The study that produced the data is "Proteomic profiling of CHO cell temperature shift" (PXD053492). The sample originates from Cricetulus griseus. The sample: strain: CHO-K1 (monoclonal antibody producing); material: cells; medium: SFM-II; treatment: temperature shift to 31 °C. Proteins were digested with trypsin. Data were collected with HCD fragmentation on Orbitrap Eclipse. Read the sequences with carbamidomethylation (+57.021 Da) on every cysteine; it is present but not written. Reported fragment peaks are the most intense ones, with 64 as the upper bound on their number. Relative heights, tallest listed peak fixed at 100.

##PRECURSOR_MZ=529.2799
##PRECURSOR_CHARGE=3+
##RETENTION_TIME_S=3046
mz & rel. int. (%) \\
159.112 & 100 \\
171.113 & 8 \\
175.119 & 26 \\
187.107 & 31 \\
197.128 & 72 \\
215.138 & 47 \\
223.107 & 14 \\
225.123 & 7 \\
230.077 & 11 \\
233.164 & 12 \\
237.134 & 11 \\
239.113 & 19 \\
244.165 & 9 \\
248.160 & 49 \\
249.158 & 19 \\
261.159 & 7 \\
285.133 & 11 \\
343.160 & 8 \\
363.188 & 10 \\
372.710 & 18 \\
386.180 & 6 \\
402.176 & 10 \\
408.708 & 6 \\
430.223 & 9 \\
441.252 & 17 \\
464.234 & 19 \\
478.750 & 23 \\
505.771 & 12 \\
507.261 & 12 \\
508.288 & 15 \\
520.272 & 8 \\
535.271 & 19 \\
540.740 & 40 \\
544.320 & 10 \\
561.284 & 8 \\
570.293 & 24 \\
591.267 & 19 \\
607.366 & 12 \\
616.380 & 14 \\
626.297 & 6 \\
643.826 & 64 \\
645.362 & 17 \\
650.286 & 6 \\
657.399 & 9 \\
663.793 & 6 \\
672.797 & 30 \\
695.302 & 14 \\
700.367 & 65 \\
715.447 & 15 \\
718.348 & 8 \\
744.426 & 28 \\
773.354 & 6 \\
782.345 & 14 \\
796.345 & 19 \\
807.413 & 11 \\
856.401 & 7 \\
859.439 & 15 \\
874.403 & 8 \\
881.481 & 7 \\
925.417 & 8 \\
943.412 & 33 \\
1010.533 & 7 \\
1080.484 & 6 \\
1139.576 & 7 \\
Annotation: 159.11: a2, 175.12: y1, 187.11: b2, 441.25: y7 2+, 505.77: y8 2+, 561.28: y9-H2O 2+, 570.29: y9 2+, 643.83: y10 2+, 645.36: y5, 700.37: y11 2+, 744.43: y6, 1010.53: y8, 1139.58: y9
Peptide call: SVIFEEHVDKINR
Est. probability: 99%
Modified residues: none; Calculated monoisotopic mass: 1584.8260 Da; Mass error: -5.1 ppm; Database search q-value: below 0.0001; From protein: 3-hydroxyisobutyryl-CoA hydrolase (Hibch, A0A8C2M4P8); Species: Cricetulus griseus; Precursor neutral mass: 1584.818 Da
Further peaks fit a co-eluting peptide: EIYTHFTCATDTK (3+), giving 248.16: y2, 363.19: y3, 464.23: y4, 535.27: y5, 695.30: y6, 796.35: y7, 943.41: y8